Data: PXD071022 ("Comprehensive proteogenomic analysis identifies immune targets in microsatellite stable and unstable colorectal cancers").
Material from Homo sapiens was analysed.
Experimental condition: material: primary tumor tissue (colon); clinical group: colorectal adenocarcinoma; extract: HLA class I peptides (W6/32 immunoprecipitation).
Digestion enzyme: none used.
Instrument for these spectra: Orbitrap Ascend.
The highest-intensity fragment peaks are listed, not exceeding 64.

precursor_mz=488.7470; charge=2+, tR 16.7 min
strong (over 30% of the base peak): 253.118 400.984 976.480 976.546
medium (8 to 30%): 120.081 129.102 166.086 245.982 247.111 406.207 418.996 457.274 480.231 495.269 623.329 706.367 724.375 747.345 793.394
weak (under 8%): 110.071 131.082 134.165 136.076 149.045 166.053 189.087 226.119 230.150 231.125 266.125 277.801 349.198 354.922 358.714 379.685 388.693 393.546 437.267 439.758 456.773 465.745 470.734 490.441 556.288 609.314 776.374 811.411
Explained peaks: 110.071 -> H immonium; 120.081 -> F immonium; 166.086 -> y1+; 230.150 -> b2+; 253.118 -> y2+; 349.198 -> b3-H2O+; 406.207 -> b8++; 480.231 -> prec-NH3++; 495.269 -> b4+; 623.329 -> b6+; 706.367 -> b7-H2O+; 724.375 -> b7+; 747.345 -> y7+; 793.394 -> b8-H2O+; 811.411 -> b8+; 976.480 -> prec+
Peptide call: TKHQGATSF (high, 99%)
Theoretical neutral mass: 975.4774 Da
Precursor error: +2.1 ppm
Cleavages seen: 5 of 8
Source protein: Signal peptide, CUB and EGF-like domain-containing protein 2 (SCUBE2, Q9NQ36)
Location: 737-745
Order taken from the database: T1-K2, H3-Q4, G5-A6